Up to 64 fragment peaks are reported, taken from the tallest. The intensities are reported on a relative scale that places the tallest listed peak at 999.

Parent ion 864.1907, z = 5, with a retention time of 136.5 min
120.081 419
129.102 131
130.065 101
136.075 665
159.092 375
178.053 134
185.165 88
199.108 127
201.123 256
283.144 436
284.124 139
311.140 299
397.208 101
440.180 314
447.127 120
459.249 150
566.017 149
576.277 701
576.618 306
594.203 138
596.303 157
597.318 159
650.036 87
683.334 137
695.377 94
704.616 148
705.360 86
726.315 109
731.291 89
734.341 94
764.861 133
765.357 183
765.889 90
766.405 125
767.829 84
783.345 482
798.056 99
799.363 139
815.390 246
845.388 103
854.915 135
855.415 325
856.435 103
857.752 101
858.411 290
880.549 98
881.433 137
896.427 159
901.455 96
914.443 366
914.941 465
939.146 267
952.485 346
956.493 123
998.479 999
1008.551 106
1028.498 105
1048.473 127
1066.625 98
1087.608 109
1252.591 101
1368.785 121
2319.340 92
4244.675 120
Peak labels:
mz,ion
576.277,y(14)(3+)
136.075,immonium Y
914.941,y(15)(2+) isotope
283.144,a(2)
120.081,immonium F
159.092,immonium W
914.443,y(15)(2+)
855.415,y(14)-17(2+)
440.180,b(3)
311.140,b(2)
815.390,y(13)(2+)
765.357,y(12)(2+) isotope
596.303,y(4)
459.249,y(3)
683.334,y(11)(2+)
881.433,y(7)
854.915,y(14)-18(2+)
764.861,y(12)(2+)
199.108,int(TP)
766.405,y(6)
1028.498,y(17)(2+)
845.388,y(22)(3+)
1252.591,y(10)
695.377,y(5)
Top candidate: YFEVEEADGNKQWWFGGGC(cam)DLTPTYLNQEDAVHFHR selected as M+1
Probability correct: 90%
Matched intensity: 49%
Cleavages seen: 15 of 35
Source protein: Oxygen-dependent coproporphyrinogen-III oxidase, mitochondrial (CPOX, P36551)
Position in protein: 263-298
Organism: Homo sapiens
Measured neutral mass: 4315.917 Da (M+1 peak)
Order not fixed by the main ion series: Y1-F2, V4-W14, F15-C19, D20-L21, N27-E29, F34-R36

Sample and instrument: Material from Homo sapiens was analysed. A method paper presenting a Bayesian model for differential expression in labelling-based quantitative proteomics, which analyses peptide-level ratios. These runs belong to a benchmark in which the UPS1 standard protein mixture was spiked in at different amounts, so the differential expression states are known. Sample conditions: material: UPS1 protein standard spike-in; dose: 100 fmol UPS1; method: Q Exactive shotgun LC-MS/MS. Proteins were digested with trypsin. Acquired with HCD fragmentation.